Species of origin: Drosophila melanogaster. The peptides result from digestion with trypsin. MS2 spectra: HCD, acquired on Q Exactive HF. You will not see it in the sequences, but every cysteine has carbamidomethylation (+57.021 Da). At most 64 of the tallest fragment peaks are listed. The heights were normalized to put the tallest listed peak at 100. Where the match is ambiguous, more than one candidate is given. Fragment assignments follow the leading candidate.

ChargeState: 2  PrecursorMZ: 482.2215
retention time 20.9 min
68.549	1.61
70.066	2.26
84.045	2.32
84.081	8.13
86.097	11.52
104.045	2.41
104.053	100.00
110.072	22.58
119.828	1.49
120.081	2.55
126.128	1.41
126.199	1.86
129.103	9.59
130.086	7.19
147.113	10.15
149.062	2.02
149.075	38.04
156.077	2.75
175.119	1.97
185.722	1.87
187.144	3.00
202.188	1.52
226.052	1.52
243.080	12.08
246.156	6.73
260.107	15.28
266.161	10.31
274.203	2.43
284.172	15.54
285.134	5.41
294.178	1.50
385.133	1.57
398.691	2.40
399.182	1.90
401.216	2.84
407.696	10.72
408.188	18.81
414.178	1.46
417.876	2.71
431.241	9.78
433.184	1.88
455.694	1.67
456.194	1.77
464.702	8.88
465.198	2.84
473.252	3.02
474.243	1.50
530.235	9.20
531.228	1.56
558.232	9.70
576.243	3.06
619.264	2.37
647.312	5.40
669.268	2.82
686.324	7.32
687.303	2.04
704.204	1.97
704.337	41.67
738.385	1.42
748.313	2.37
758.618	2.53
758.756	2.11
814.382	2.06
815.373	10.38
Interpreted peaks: 147.113 is y1 +K; 284.172 is y2 +H; 431.241 is y3 +F; 647.312 is y5 +SE; 704.337 is y6 +G; 260.107 is b2 +MQ; 129.103 is y1-H2O; 130.086 is y1-NH3; 266.161 is y2-H2O; 686.324 is y6-H2O; 814.382 is y7-H2O; 815.373 is y7-NH3; 407.696 is y7-H2O^2; 408.188 is y7-NH3^2; 243.080 is b2-NH3; 285.134 is internal-FH; 414.178 is internal-EFH; 84.045 is E-H2O immonium; 84.081 is K-NH3 immonium; 104.053 is M immonium; 110.072 is H immonium; 120.081 is F immonium
Suggested sequence: MQGSEFHK
Confidence in the match: 99%
Runners-up: none
Mods: none; Elemental formula: C41H62N12O13S; Theoretical neutral mass: 962.4280 Da; Mass error: +0.5 ppm; Bonds covered: 5 of 7; Precursor neutral mass: 962.428 Da